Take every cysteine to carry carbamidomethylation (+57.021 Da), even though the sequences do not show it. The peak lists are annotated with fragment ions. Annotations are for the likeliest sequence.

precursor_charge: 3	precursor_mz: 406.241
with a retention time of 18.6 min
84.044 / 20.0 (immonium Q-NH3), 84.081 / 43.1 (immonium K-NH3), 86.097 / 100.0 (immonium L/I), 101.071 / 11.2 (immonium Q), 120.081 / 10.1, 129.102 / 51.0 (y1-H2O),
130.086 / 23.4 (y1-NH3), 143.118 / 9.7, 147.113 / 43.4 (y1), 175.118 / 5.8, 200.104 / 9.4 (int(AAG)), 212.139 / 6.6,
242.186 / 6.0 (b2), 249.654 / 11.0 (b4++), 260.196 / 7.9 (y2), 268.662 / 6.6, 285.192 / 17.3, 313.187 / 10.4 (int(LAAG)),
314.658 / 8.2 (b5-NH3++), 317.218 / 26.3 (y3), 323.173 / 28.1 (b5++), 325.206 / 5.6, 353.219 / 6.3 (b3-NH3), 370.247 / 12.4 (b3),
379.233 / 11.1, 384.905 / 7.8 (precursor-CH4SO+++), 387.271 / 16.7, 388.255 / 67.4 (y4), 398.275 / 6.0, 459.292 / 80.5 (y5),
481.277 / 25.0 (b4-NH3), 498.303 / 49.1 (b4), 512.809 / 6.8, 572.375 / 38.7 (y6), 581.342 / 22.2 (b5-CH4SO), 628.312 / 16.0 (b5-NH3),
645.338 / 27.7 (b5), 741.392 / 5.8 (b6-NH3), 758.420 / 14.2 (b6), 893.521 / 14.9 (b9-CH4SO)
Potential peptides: {"KLQQM[Oxidation]LAAGIK": "99%"}
Calculated mass: 1215.7009 Da
Share of listed intensity explained: 88%
Bonds covered: 9 of 10
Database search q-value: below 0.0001
Source protein: Eukaryotic translation initiation factor 5B (SMACR_01718, A0A8S9A5E6)
Location: 306-316
Precursor neutral mass: 1215.701 Da
Stretches of unproven order: K1-L2

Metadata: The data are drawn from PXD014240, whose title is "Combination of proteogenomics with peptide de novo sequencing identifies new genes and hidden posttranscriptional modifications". The sample was obtained from Sordaria macrospora. Sample conditions: strain: R19027 (wild type); genotype: wild type; genome: PRJNA391581; material: mycelium; time: 7 days; medium: BMM liquid medium; method: trypsin digestion, pH 8. Digestion was done with trypsin.